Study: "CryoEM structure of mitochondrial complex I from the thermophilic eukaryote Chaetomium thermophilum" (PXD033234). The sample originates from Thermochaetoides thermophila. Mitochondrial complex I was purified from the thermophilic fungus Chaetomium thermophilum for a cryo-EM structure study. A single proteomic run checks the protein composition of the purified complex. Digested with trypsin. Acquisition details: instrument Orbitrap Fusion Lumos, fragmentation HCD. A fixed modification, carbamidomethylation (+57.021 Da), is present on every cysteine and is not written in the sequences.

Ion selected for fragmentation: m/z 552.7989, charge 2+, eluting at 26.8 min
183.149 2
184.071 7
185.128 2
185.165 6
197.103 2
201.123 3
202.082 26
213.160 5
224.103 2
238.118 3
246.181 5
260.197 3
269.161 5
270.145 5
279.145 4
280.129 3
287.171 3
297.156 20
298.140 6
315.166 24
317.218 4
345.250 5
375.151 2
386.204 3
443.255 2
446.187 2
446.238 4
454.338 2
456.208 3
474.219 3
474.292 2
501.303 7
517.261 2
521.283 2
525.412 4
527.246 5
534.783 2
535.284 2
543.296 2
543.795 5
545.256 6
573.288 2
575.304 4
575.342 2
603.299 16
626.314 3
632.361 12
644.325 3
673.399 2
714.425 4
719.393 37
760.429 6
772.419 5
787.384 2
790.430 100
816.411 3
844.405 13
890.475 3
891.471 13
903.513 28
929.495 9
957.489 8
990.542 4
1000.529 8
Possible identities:
- NSIASGTEVVK: 99%
Theoretical neutral mass: 1103.5823 Da | Precursor mass error: +0.9 ppm | From protein: Mucoidy inhibitor-like protein (CTHT_0030960, G0S473) | Observed mass: 1103.583 Da | Stretches of unproven order: V10-K11
Assigned peaks:
790.430 → y8
719.393 → y7
903.513 → y9
202.082 → b2
315.166 → b3
297.156 → b3-H2O
632.361 → y6
184.071 → b2-H2O
298.140 → b3-NH3
772.419 → y8-H2O
246.181 → y2
543.795 → precursor-H2O++
345.250 → y3
990.542 → y10
386.204 → b4
287.171 → a3
456.208 → b5-NH3
201.123 → int. SI
185.128 → int. IA
474.292 → y4
575.342 → y5
375.151 → int. SGTE
443.255 → y9-H2O++
Further peaks fit a co-eluting peptide: GRGGAGFPSGLK/2 at m/z 552.30, with y2 260.197, y3 317.218, y5 501.303, b7 603.299, b9 787.384, b10 844.405, y10 890.475, b11 957.489